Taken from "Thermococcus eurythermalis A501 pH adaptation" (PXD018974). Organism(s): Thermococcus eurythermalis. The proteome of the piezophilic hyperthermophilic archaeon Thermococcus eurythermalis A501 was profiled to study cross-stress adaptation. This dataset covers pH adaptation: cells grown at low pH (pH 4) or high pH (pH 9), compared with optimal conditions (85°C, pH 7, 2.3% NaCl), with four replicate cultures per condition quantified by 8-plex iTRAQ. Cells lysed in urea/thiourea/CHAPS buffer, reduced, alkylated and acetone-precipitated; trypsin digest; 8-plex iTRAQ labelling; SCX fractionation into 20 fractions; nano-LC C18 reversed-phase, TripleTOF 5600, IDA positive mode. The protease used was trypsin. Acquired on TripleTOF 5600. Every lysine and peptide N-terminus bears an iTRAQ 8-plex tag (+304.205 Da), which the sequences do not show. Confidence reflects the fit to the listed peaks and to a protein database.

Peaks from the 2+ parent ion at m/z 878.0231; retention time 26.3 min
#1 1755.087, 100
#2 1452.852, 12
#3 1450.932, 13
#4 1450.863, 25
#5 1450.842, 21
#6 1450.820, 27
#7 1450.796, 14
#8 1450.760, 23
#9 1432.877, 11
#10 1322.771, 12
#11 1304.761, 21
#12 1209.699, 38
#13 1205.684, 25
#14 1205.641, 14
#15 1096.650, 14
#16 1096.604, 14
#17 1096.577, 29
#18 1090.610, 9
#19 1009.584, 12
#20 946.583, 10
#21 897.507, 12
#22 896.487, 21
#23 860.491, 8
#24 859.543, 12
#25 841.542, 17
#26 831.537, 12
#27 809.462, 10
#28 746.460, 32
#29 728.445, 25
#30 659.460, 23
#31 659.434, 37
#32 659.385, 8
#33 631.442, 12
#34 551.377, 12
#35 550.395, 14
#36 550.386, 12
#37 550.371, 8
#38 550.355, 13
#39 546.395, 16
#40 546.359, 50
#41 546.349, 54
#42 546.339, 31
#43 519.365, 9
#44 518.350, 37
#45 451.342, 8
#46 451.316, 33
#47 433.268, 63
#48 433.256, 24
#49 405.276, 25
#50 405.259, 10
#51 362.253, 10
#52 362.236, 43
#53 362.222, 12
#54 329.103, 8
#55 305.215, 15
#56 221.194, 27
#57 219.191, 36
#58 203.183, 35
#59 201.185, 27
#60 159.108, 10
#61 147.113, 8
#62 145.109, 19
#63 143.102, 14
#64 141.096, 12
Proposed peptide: GALISISGSDVK
Chance of being right: 99%
Molecular formula: C63[13C]14H135N19[15N]2O24; Theoretical neutral mass: 1754.0399 Da; Precursor error: -4.7 ppm; Matched intensity: 43%; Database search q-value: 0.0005; From protein: Cell division protein FtsZ (ftsZ, A0A097QTS2)
Explained peaks:
  305.215 intact tag
  362.236 b(1)
  405.276 a(2)
  433.268 b(2)
  451.316 y(1)
  518.350 a(3)
  546.359 b(3)
  550.386 y(2)
  631.442 a(4)
  659.434 b(4)
  728.445 b(5)-H2O
  746.460 b(5)
  809.462 y(5)
  841.542 b(6)-H2O
  859.543 b(6)
  896.487 y(6)
  946.583 b(7)
  1009.584 y(7)
  1090.610 b(9)
  1096.604 y(8)
  1205.684 b(10)
  1209.699 y(9)
  1304.761 b(11)
  1322.771 y(10)